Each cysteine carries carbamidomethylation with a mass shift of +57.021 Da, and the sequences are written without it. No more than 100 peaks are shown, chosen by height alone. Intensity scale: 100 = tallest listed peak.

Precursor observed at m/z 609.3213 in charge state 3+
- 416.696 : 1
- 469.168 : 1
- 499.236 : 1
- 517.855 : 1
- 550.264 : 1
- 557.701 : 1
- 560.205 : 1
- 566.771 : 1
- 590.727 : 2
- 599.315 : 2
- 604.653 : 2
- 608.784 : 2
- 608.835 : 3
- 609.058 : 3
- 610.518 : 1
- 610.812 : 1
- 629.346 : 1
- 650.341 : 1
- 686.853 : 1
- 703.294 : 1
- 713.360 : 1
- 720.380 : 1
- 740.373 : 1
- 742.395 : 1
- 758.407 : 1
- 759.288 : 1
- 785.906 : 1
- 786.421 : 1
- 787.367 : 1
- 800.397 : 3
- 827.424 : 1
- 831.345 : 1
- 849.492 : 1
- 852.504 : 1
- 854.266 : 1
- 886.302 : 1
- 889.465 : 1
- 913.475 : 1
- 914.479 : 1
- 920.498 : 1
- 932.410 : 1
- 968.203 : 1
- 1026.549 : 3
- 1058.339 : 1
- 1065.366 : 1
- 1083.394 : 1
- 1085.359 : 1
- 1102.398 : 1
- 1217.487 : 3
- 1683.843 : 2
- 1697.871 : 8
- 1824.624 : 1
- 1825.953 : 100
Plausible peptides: {"KQMQLFHLSVSSQHR": 0.90}
Modifications: none
Chemical formula: C79H128N26O22S
Monoisotopic mass: 1824.9417 Da
Matched intensity: 72%
Taxon: Mus musculus
Observed mass: 1824.942 Da
Stretches of unproven order: Q2-L5, F6-H7, V10-S11, S12-R15
Peak labels:
499.236,b4-NH3
599.315,y10(2+)
629.346,b5
650.341,b11(2+)
713.360,y6
758.407,b6-H2O
800.397,y7
913.475,b7
1026.549,b8
1697.871,y14
1825.953,precursor

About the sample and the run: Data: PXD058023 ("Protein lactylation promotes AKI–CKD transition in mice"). The analysed material came from Mus musculus. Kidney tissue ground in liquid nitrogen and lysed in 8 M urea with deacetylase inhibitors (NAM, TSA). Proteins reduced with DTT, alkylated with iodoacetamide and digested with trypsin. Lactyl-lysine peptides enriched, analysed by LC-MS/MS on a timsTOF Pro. Recorded for this sample: material: kidney. Digested with trypsin. Data were collected on timsTOF Pro. Fragment m/z values are singly charged equivalents where a charge could be assigned, and as recorded otherwise.